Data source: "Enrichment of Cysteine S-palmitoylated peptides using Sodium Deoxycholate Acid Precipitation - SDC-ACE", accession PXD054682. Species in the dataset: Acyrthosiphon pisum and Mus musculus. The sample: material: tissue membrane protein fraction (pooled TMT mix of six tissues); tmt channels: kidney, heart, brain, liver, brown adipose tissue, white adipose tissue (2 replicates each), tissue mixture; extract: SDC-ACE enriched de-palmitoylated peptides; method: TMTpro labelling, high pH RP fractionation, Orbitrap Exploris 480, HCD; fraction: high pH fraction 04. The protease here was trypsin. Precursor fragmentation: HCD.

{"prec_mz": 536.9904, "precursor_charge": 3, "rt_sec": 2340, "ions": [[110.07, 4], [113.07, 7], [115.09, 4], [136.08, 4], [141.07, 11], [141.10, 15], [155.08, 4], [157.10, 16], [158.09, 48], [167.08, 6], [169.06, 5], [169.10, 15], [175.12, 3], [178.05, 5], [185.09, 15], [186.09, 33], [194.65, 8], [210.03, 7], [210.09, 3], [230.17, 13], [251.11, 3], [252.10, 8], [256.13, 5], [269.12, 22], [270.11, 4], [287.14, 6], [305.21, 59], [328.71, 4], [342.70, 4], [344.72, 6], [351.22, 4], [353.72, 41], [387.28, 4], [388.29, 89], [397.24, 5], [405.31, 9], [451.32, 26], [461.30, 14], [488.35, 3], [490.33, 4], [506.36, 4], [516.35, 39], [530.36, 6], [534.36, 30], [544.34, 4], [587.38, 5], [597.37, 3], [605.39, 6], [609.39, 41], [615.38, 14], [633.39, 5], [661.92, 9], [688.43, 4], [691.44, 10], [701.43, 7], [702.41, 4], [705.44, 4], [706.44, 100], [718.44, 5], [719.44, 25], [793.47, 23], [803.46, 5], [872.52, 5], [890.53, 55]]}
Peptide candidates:
1. NATK[TMTpro]PSPASK[TMTpro], probability 99%
Mods: a TMTpro tag on K4 and a TMTpro tag on K10 | Error: +0.1 ppm | From protein: Sideroflexin-5 (Sfxn5, Q925N0) | Position in protein: 155-164 | Protein's organism: Mus musculus | Order not fixed by the main ion series: N1-A2, A8-S9
Annotation:
* 141.10 = int. PA-CO
* 157.10 = int. PS-CO
* 158.09 = a2+
* 167.08 = int. PS-H2O
* 169.06 = b2-NH3+
* 169.10 = int. PA
* 185.09 = int. PS
* 186.09 = b2+
* 256.13 = int. SPA
* 269.12 = b3-H2O+
* 270.11 = b3-NH3+
* 287.14 = b3+
* 305.21 = intact tag
* 344.72 = y4-H2O++
* 351.22 = b4-H2O++
* 353.72 = y4++
* 397.24 = y5++
* 451.32 = y1+
* 506.36 = int. TK[TMTpro]-CO
* 516.35 = int. TK[TMTpro]-H2O
* 530.36 = int. K[TMTpro]P
* 534.36 = int. TK[TMTpro]
* 587.38 = int. ATK[TMTpro]-H2O
* 605.39 = int. ATK[TMTpro]
* 609.39 = y3+
* 661.92 = y7++
* 688.43 = y4-H2O+
* 691.44 = a4+
* 701.43 = b4-H2O+
* 702.41 = b4-NH3+
* 706.44 = y4+
* 718.44 = int. TK[TMTpro]PS
* 719.44 = b4+
* 793.47 = y5+
* 872.52 = y6-H2O+
* 890.53 = y6+